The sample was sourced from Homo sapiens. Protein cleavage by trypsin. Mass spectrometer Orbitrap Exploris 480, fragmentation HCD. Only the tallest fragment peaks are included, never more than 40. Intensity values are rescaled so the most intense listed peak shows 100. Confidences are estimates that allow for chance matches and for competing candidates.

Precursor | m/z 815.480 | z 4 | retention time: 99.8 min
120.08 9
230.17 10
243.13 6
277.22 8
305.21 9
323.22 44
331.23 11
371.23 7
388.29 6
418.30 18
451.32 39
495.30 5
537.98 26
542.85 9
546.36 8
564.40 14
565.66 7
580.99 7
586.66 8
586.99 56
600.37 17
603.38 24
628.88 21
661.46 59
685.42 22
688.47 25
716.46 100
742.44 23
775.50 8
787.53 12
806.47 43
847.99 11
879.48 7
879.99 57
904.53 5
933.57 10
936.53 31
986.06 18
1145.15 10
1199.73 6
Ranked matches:
1. (tmtpro)-K(tmtpro)VTFN(deam)GLNQM(ox)IVIELGTNPLK(tmtpro), probability 98%
PTMs: a TMTpro tag on the N-terminus, a TMTpro tag on K1, deamidation on N5, oxidation on M10 and a TMTpro tag on K21
Formula: C129[13C]21H251N29[15N]6O41S
Theoretical neutral mass: 3257.8879 Da
Intensity explained: 50%
Bonds covered: 14 of 20
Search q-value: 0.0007
From protein: Decorin (DCN, P07585)
Position in protein: 167-187
Order not shown by the fragments: K1-F4, I13-L15, G16-T17
Labelled peaks: 661.46 (y3) | 879.99 (b10^2) | 806.47 (b9^2) | 451.32 (y1) | 936.53 (b11^2) | 742.44 (b8^2) | 685.42 (b7^2) | 628.88 (b6^2) | 986.06 (b12^2) | 600.37 (b5^2) | 564.40 (y2) | 331.23 (y3^2) | 933.57 (y6) | 305.21 (tag ion) | 542.85 (b4^2) | 120.08 (imm F) | 775.50 (y4) | 243.13 (int(IE)) | 1199.73 (b5)